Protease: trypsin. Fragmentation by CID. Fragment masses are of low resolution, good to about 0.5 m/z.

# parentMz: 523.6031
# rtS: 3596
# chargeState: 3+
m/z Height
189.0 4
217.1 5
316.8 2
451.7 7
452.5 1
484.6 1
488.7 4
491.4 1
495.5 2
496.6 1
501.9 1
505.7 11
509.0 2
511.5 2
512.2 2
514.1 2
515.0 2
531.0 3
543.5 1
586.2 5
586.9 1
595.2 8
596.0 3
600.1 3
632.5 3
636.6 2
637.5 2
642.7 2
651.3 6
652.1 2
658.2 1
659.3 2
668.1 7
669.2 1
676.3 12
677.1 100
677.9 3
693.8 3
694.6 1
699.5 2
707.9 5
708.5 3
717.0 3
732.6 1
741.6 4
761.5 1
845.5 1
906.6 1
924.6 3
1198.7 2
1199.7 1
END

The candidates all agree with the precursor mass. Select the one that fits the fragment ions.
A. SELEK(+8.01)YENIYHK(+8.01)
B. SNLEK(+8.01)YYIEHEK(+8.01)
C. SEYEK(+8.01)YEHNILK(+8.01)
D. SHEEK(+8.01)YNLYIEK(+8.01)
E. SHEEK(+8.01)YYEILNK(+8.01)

It's C: SEYEK(+8.01)YEHNILK(+8.01). Matched fragment ions of the b and y series: 5 for A, 4 for B, 13 for C, 4 for D and 5 for E.

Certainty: very strong
Labelled peaks: 495.5 [y4], 632.5 [y5], 316.8 [y5 2+], 761.5 [y6], 924.6 [y7], 531.0 [y8 2+], 677.1 [y10 2+], 741.6 [y11 2+], 217.1 [b2], 651.3 [b10 2+], 707.9 [b11 2+], 668.1 [y10-H2O 2+]